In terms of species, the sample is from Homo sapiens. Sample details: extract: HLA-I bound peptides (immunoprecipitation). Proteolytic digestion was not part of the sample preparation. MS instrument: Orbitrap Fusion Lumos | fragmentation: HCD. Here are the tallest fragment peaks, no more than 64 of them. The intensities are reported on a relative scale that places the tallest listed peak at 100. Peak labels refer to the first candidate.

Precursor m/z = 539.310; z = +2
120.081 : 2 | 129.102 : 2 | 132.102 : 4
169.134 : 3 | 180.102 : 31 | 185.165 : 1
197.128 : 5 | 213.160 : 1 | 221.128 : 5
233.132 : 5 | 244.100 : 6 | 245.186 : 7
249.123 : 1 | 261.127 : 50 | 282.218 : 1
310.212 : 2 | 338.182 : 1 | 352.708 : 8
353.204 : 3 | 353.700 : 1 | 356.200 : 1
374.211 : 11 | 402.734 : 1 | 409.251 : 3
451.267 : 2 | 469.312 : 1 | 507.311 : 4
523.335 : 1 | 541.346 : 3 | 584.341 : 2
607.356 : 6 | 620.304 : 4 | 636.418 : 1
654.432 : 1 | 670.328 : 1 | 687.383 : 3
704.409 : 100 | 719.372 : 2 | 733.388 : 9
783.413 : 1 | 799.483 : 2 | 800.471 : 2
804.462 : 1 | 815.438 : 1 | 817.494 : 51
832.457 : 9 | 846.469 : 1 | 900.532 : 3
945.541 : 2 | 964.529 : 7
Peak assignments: 185.165 is int. VL-CO; 197.128 is b2-CH4SO; 213.160 is int. VL; 233.132 is a2; 261.127 is b2; 310.212 is b3-CH4SO; 338.182 is y2; 352.708 is y6²⁺; 356.200 is b3-H2O; 374.211 is b3; 409.251 is y7²⁺; 451.267 is y3; 507.311 is p-CH4SO²⁺; 523.335 is int. PGVLR; 607.356 is y5; 687.383 is y6-NH3; 704.409 is y6; 800.471 is y7-NH3; 817.494 is y7; 900.532 is y8-CH4SO; 964.529 is y8
Sequence: IM[Oxidation]LPGVLRY
How sure: high
Modified residues: oxidation on M2
Chemical formula: C50H84N12O12S
Calculated monoisotopic mass: 1076.6052 Da
Bond coverage: 6 of 8
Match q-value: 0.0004
Protein's organism: Homo sapiens
Neutral mass: 1076.605 Da
Residues whose order the peaks leave open: G5-V6, R8-Y9
Likely co-fragmented peptide: TFDKQIVLL, charge 2, m/z 538.82; its peaks: 132.102 is y1; 245.186 is y2; 249.123 is b2; 620.304 is b5; 733.388 is b6; 832.457 is b7; 945.541 is b8